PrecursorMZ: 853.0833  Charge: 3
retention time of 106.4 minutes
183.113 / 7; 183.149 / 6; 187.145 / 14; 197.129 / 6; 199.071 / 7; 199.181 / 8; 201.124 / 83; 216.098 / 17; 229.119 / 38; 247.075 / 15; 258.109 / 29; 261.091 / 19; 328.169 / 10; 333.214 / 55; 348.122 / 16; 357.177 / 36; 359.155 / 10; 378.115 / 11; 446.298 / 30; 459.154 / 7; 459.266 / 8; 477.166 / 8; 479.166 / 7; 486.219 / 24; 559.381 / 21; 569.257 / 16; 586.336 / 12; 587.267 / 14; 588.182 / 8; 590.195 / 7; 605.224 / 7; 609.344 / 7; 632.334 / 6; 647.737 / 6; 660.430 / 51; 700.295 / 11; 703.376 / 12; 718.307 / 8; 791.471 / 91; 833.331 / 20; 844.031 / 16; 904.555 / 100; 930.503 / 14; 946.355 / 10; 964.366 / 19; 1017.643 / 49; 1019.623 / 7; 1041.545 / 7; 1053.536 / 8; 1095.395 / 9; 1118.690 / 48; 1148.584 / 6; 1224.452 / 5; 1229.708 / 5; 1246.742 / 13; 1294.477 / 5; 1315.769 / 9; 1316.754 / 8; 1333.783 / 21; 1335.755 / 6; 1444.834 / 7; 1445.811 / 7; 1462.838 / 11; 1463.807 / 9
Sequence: DLQETMDMMESQTLLMTLLSVK, probability 99%
Mods: none; Monoisotopic mass: 2556.2195 Da; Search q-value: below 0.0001; Source protein: HAUS augmin-like complex subunit 8 (Haus8, Q99L00); Protein's organism: Mus musculus; Measured neutral mass: 2556.228 Da; Order not fixed by the main ion series: D1-L2, M9-E10, S20-K22
Assignments: a2 = 201.124, internal-SQ = 216.098, b2 = 229.119, internal-MD = 247.075, internal-QE = 258.109, internal-ME = 261.091, y3 = 333.214, internal-TMD = 348.122, b3 = 357.177, internal-QET = 359.155, internal-MDM = 378.115, y4 = 446.298, internal-TLLM = 459.266, internal-ETMD = 477.166, internal-TMDM = 479.166, b4 = 486.219, y5 = 559.381, b5-18 = 569.257, b5 = 587.267, y6 = 660.430, b6-18 = 700.295, b6 = 718.307, y7 = 791.471, b7 = 833.331, y8 = 904.555, b8-18 = 946.355, b8 = 964.366, y9 = 1017.643, y10 = 1118.690, b10 = 1224.452, y11-17 = 1229.708, y11 = 1246.742, b11-17 = 1294.477, y12-18 = 1315.769, y12-17 = 1316.754, y12 = 1333.783

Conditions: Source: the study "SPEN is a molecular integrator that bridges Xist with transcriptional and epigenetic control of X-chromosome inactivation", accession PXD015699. The sample was prepared from Mus musculus. Conditions of this sample: material: nuclear extract; extract: GFP-trap immunoprecipitate. Digested with trypsin. Setup: Q Exactive HF-X, HCD.